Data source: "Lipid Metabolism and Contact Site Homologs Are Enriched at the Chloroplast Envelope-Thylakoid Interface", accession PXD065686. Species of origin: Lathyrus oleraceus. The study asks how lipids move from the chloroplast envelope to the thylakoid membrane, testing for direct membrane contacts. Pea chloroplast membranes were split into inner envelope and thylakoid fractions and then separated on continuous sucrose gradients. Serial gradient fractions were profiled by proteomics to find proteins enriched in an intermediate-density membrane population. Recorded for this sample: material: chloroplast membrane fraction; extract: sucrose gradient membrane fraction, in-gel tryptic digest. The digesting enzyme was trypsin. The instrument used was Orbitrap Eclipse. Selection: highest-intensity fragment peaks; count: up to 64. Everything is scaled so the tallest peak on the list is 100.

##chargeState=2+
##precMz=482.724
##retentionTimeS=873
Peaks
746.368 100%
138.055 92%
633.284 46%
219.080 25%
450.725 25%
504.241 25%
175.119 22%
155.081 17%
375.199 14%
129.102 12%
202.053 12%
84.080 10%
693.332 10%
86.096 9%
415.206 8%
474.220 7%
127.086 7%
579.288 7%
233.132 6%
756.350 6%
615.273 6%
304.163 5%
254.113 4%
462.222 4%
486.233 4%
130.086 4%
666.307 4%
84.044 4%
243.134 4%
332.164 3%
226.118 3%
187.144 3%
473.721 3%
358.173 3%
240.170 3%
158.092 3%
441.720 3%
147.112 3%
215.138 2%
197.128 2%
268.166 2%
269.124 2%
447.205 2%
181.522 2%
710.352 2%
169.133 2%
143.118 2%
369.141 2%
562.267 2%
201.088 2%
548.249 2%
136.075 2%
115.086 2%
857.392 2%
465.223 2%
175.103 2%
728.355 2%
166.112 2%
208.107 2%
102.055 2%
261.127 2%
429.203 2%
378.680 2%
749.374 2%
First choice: AM(ox)LEEAER
Assignment confidence: firm
Next best: nothing close
Precursor neutral mass: 963.433 Da
Assignments: imm(E-H2O) = 84.044, imm(L/I) = 86.096, imm(E) = 102.055, b2-CH4SO = 155.081, y1-NH3 = 158.092, y1 = 175.119, internal EA = 201.088, internal LE-CO = 215.138, b2 = 219.080, internal M(ox)L-CO = 233.132, internal LE = 243.134, internal M(ox)L = 261.127, b3-CH4SO = 268.166, y2 = 304.163, b3 = 332.164, y3-NH3 = 358.173, y3 = 375.199, y7-CH4SO++ = 415.206, y7++ = 447.205, precursor-CH4SO++ = 450.725, precursor-H2O++ = 473.721, y4-H2O = 486.233, y4 = 504.241, y5-H2O = 615.273, y5 = 633.284, y6-H2O = 728.355, y6 = 746.368